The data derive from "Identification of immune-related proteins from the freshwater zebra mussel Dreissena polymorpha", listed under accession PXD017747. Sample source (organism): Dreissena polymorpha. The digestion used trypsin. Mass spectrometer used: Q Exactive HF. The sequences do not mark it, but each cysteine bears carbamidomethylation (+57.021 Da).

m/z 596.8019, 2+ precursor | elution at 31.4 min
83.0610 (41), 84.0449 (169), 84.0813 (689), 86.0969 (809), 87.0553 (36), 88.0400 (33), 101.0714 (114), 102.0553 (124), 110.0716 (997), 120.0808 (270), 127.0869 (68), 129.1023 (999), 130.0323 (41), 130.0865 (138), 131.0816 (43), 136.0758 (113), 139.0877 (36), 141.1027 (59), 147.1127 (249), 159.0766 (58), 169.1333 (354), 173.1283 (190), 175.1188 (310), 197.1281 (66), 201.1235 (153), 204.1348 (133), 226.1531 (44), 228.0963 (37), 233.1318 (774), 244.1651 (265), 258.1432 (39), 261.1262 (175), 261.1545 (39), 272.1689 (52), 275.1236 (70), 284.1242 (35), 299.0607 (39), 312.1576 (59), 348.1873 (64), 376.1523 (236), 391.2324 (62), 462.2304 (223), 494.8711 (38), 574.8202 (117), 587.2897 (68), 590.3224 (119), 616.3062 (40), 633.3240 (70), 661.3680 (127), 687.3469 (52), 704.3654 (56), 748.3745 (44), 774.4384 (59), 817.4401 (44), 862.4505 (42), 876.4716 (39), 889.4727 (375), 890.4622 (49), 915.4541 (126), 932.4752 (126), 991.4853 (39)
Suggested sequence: M(ox)IDLAK(carb)NSGGK
Probability: 0.85
Mods: oxidation on M1 and carbamylation on K6 | Elemental formula: C48H85N15O18S | Precursor mass error: -2.1 ppm | Matched intensity: 51% | Source protein: VWFA domain-containing protein (DPMN_143807, A0A9D4JKC9) | Residues: 448-458 | Organism: Dreissena polymorpha
Peak assignments:
ion	m/z
y1-H2O	129.10
imm(L/I)	86.10
a2	233.13
imm(K-NH3)	84.08
y1	147.11
b3	376.15
y5	462.23
b2	261.13
y1-NH3	130.09
y2	204.13
y9-NH3	915.45
y9	932.48
y6	633.32
b2-CH4SO	197.13
y4	348.19
y7	704.37
y7-NH3	687.35
y8	817.44
y6-NH3	616.31
y3	261.15
imm(N)	87.06
imm(D)	88.04